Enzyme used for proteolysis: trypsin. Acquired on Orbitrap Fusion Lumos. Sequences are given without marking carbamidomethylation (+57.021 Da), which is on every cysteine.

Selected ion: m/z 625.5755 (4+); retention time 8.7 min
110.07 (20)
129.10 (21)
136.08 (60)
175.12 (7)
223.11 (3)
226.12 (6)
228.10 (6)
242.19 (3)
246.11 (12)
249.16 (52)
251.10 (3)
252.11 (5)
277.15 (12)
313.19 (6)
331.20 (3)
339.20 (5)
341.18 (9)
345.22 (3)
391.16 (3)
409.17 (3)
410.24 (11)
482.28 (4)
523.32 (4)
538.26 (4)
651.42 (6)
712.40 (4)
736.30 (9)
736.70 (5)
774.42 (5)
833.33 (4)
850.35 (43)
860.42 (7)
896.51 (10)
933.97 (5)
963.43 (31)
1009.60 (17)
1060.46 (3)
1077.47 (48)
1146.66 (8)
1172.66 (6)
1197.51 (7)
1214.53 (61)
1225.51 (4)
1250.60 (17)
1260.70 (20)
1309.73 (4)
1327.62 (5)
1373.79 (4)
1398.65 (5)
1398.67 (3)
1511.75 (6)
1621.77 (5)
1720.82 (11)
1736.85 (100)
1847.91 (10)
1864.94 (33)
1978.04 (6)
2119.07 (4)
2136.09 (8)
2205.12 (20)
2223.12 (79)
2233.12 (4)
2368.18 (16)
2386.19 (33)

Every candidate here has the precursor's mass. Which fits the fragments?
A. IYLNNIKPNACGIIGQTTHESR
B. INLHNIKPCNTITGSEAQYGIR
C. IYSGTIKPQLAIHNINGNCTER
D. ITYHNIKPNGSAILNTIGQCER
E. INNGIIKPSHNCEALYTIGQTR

Option C.

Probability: 0.99
Marked peaks: 110.07: imm H | 136.08: imm Y | 175.12: y(1) | 223.11: internal YS-CO | 226.12: internal PQ | 228.10: internal SGT-H2O | 242.19: internal IK | 246.11: internal SGT | 249.16: a(2) | 251.10: internal YS | 252.11: internal HN | 277.15: b(2) | 313.19: internal QLA | 339.20: internal PQL | 409.17: internal YSGT | 410.24: internal PQLA | 523.32: internal PQLAI | 736.30: y(6) | 833.33: y(7)-NH3 | 850.35: y(7) | 860.42: y(15)-NH3^2+ | 963.43: y(8) | 1077.47: y(9) | 1172.66: b(11) | 1197.51: y(10)-NH3 | 1214.53: y(10) | 1327.62: y(11) | 1398.65: y(12) | 1511.75: y(13) | 1621.77: y(14)-H2O | 1736.85: y(15) | 1847.91: y(16)-NH3 | 1864.94: y(16) | 1978.04: y(17) | 2119.07: y(19)-NH3 | 2136.09: y(19) | 2205.12: y(20)-H2O | 2223.12: y(20) | 2368.18: y(21)-H2O | 2386.19: y(21)